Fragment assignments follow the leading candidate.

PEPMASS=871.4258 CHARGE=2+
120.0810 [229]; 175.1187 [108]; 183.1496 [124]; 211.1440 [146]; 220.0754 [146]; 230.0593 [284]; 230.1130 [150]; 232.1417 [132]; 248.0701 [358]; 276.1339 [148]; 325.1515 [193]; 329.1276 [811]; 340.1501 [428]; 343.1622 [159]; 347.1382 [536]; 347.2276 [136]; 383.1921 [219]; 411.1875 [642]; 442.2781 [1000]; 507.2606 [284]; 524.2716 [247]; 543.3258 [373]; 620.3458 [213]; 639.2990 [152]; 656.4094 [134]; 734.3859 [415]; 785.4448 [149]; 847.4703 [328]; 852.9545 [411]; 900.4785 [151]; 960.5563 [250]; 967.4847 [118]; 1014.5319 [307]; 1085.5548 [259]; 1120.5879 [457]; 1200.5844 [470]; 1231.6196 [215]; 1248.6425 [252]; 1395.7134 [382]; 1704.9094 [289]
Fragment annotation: 347.2276 = y3; 507.2606 = y4; 620.3458 = y5; 734.3859 = y6; 847.4703 = y7; 960.5563 = y8; 1120.5879 = y9; 1248.6425 = y10; 1395.7134 = y11; 248.0701 = b2; 347.1382 = b3; 1231.6196 = y10-NH3; 230.0593 = b2-H2O; 329.1276 = b3-H2O; 220.0754 = a2; 276.1339 = internal-FQ; 120.0810 = F immonium
Peptide matches:
- C[+57.0215]SVFQC[+57.0215]LLNLC[+57.0215]SLK 99%
Elemental formula: C74H124N20O22S3 | Calculated mass: 1740.8361 Da | Matched intensity: 46% | Bond coverage: 10 of 13 | Species: Homo sapiens | Measured neutral mass: 1740.837 Da

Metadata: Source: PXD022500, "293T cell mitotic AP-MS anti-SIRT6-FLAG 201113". Species: Homo sapiens. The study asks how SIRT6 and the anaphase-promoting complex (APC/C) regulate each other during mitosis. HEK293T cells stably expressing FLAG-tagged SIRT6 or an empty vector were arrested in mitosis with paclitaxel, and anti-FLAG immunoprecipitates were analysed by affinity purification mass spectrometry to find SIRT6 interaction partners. Sample details: strain: HEK293T; material: cells; treatment: paclitaxel (mitotic arrest); time: mitosis; medium: DMEM with 10% fetal bovine serum; extract: anti-FLAG immunoprecipitation, in-gel digest. Enzymatic digestion was performed using trypsin. Data were collected with HCD fragmentation on Q Exactive HF.